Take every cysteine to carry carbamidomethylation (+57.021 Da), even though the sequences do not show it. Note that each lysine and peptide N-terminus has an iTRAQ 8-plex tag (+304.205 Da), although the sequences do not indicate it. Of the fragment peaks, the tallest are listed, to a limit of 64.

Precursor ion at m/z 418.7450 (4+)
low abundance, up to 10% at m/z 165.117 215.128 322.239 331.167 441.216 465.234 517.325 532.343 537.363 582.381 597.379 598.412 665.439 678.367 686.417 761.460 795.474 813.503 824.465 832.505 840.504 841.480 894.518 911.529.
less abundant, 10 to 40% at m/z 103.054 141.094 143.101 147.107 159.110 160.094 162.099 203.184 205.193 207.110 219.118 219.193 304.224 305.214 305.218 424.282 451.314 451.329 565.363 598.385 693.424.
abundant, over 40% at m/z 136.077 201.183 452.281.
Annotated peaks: 451.314: y1 | 598.385: y2 | 761.460: y3 | 452.281: b1 | 565.363: b2 | 693.424: b3 | 840.504: b4 | 911.529: b5 | 894.518: b5-17 | 424.282: a1 | 537.363: a2 | 665.439: a3 | 136.077: Imm-Y | 305.214: whole tag
Candidates:
1) FLQFAYFK, 0.99
Molecular formula: C70[13C]14H122N16[15N]2O17; Theoretical neutral mass: 1670.9646 Da; Matched intensity: 51%; Source protein: Cartilage-associated protein (Crtap, Q9CYD3); Protein positions: 149-156; Protein's organism: Mus musculus; Residues whose order the peaks leave open: none

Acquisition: The analysed material came from Mus musculus. Recorded for this sample: material: cultured fibroblast cells; time: 24 h treatment; medium: DMEM with 10% fetal bovine serum; mixed in run: normal NIH-3T3 and Ras-transformed NIH-3T3 cells treated with vehicle (DMSO), geldanamycin, PU-H71 or pochoxime A. Proteolysis was carried out with trypsin. These spectra were measured on TripleTOF 5600.